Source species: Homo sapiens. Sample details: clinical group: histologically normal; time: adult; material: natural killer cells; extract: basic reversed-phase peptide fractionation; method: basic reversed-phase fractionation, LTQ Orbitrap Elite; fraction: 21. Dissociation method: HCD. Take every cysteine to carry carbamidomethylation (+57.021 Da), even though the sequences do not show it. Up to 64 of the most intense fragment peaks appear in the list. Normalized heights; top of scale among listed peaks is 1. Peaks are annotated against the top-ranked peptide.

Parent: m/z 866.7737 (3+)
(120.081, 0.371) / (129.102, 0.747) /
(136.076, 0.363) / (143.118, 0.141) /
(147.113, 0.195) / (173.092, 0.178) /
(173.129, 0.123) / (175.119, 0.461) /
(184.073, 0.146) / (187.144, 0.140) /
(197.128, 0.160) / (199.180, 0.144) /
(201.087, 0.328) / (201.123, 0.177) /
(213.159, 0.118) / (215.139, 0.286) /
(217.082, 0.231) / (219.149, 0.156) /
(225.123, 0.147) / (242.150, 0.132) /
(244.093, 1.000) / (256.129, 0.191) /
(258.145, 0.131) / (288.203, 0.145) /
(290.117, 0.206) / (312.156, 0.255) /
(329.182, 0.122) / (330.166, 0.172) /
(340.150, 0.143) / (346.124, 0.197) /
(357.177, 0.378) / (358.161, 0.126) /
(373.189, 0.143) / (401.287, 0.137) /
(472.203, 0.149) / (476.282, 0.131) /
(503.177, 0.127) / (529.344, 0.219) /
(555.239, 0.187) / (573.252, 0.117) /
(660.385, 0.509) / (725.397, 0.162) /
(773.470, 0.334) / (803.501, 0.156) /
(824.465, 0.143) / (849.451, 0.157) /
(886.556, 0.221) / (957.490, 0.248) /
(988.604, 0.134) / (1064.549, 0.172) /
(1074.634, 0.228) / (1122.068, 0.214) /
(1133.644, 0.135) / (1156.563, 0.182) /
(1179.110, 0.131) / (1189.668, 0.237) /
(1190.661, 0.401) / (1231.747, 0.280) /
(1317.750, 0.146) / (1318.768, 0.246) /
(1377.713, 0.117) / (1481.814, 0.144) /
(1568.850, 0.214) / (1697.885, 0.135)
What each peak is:
- y1+, 175.119
- y2+, 288.203
- y3+, 401.287
- y4+, 529.344
- y5+, 660.385
- y6+, 773.470
- y7+, 886.556
- y9+, 1074.634
- y10+, 1189.668
- y11+, 1317.750
- b2+, 244.093
- b3+, 357.177
- b4+, 472.203
- b5+, 573.252
- b5-H2O+, 555.239
- a3+, 329.182
- int(LDT-H2O), 312.156
- int(LDT), 330.166
- int(ELD-H2O), 340.150
- int(SEE), 346.124
- int(ELD), 358.161
- int(IMQ), 373.189
- imm. Y, 136.076
Call: [Carbamyl]-AELDTLSEESYKDSTLIMQLLR 99%
Formula: C111H184N28O41S | Theoretical neutral mass: 2597.2894 Da | Mass error: +3.8 ppm | Matched intensity: 43% | Bond coverage: 14 of 21 | Observed mass: 2597.299 Da